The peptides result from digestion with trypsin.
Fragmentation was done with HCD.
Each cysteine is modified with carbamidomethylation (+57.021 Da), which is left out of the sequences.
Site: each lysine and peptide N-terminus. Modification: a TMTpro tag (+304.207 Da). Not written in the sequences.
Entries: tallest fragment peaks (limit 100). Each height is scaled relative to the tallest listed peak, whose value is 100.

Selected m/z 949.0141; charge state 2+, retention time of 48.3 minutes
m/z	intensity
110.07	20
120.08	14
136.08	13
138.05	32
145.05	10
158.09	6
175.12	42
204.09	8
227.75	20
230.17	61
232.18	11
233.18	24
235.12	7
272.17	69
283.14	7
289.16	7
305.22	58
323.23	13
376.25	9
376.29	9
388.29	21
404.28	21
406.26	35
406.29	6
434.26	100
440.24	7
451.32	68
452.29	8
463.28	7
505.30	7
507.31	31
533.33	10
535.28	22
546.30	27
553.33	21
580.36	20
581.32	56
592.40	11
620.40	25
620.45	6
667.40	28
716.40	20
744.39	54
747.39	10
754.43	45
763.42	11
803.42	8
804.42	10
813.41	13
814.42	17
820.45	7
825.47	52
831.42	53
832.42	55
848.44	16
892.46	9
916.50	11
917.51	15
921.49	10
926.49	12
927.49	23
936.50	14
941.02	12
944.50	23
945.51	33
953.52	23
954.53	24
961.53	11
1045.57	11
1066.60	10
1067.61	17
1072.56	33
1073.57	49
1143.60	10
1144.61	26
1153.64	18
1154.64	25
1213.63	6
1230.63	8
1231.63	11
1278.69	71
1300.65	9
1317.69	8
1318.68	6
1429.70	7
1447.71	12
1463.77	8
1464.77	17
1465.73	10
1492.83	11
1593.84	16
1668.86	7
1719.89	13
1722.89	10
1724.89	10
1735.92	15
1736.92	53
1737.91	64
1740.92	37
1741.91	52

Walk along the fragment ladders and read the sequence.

The precursor has m/z 949.0141 and charge 2+, which gives a neutral mass of 1896.014 Da.

y fragments, read from the C-terminus, starting with one water and one proton (19.018):
y1 451.32: +432.30 = K(+304.21)
y2 580.36: +129.04 = E
y3 667.40: +87.04 = S
y4 754.43: +87.03 = S
y5 825.47: +71.04 = A
y6 953.52: +128.05 = Q
y7 1066.60: +113.08 = L/I
y8 1153.64: +87.04 = S
y10 1463.77: +310.13 = possibly F + Y (order not shown)
Gap between the last y ion and the whole peptide (MH+): 433.25 = E with the terminal +304.21

Series: b; read from: N-terminus; start: a proton (1.007):
b1 434.26: +433.25 = E with the terminal +304.21
b2 581.32: +147.06 = F
b3 744.39: +163.07 = Y
b4 831.42: +87.03 = S
b5 944.50: +113.08 = L/I
b6 1072.56: +128.06 = Q
b7 1143.60: +71.04 = A
b8 1230.63: +87.03 = S
Gap from the last b ion to MH+ - H2O: 648.38 = a gap that this step does not resolve

The peptide matched here is EFYSLQASSEK; its mass is calculated as 1896.013 Da. These steps cannot tell L from I.

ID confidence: near certain
What each peak is: 451.32: y1 +K, 580.36: y2 +E, 667.40: y3 +S, 754.43: y4 +S, 825.47: y5 +A, 953.52: y6 +Q, 1066.60: y7 +L, 1153.64: y8 +S, 1463.77: y10 +FY, 434.26: b1 +E, 581.32: b2 +F, 744.39: b3 +Y, 831.42: b4 +S, 944.50: b5 +L, 1072.56: b6 +Q, 1143.60: b7 +A, 1230.63: b8 +S, 936.50: y6-NH3, 813.41: b4-H2O, 926.49: b5-H2O, 1300.65: b9-NH3, 1429.70: b10-NH3, 406.26: a1, 553.33: a2, 716.40: a3, 803.42: a4, 120.08: imm. F, 136.08: imm. Y, 305.22: tag ion, 832.42: b4 M+1, 954.53: y6 M+1, 1154.64: y8 M+1, 1231.63: b8 M+1